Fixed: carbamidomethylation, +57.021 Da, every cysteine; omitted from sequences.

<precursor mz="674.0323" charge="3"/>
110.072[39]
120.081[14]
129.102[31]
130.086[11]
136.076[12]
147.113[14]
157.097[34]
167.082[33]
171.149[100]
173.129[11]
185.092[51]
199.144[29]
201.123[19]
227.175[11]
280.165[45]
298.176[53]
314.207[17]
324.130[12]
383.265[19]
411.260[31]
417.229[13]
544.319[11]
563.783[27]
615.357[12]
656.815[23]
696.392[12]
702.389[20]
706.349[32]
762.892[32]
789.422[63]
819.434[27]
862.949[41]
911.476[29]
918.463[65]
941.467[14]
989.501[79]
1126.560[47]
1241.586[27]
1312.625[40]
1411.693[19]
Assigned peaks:
mz,ion
544.319,y(6)
615.357,y(7)
702.389,y(8)
789.422,y(9)
918.463,y(10)
989.501,y(11)
1126.560,y(12)
563.783,y(12)^2+
1241.586,y(13)
1312.625,y(14)
656.815,y(14)^2+
1411.693,y(15)
706.349,y(15)^2+
762.892,y(16)^2+
819.434,y(17)^2+
862.949,y(18)^2+
911.476,y(19)^2+
199.144,b(2)
157.097,y(2)-18
171.149,a(2)
167.082,int(PS-18)
173.129,int(SL-28)
185.092,int(PS)
201.123,int(SL)
227.175,int(LL)
280.165,int(PSL-18)
298.176,int(PSL)
314.207,int(SLL)
324.130,int(ADH)
411.260,int(PSLL)
110.072,immonium H
Top candidate: VVPSLLVADHAESSAVRGGVG
Match probability: 99%
PTMs: none; Precursor error: +0.1 ppm; Matched intensity: 89%; Cleavages seen: 14 of 20; Neutral mass: 2019.075 Da; Cleavage: one end was not made by the enzyme; Stretches of unproven order: V16-G21

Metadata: The material is from Mus musculus. Experimental condition: fraction: SAX fraction pH 11. Protease used: trypsin. Ions fragmented via HCD.